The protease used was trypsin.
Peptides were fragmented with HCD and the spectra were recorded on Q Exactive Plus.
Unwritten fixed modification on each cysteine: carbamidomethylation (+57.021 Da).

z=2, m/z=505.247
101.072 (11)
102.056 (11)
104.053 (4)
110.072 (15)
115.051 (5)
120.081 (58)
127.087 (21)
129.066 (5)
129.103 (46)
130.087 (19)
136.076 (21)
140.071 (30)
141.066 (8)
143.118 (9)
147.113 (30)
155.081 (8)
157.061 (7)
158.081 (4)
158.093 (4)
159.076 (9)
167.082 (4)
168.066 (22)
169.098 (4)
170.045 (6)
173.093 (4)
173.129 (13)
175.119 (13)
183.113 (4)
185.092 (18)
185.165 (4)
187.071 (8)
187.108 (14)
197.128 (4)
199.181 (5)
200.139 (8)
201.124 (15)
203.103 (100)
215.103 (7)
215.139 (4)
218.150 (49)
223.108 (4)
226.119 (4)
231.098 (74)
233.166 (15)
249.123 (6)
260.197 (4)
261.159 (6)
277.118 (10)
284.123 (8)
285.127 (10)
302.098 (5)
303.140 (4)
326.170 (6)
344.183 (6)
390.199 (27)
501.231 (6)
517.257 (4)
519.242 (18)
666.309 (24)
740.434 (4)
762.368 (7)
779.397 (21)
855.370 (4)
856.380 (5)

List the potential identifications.
TELFEGDAK, 99%

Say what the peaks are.
* 203.103 = a2
* 231.098 = b2
* 120.081 = F immonium
* 218.150 = y2
* 129.103 = y1-H2O
* 147.113 = y1
* 390.199 = y4
* 666.309 = y6
* 779.397 = y7
* 130.087 = y1-NH3
* 519.242 = y5
* 201.124 = y2-NH3
* 233.166 = int LF-CO
* 102.056 = E immonium
* 277.118 = int FE
* 159.076 = int EG-CO
* 200.139 = y2-H2O
* 187.071 = int EG
* 762.368 = y7-NH3
* 261.159 = int LF
* 501.231 = y5-H2O
* 344.183 = b3
* 249.123 = int FE-CO
* 326.170 = b3-H2O
* 302.098 = int EGD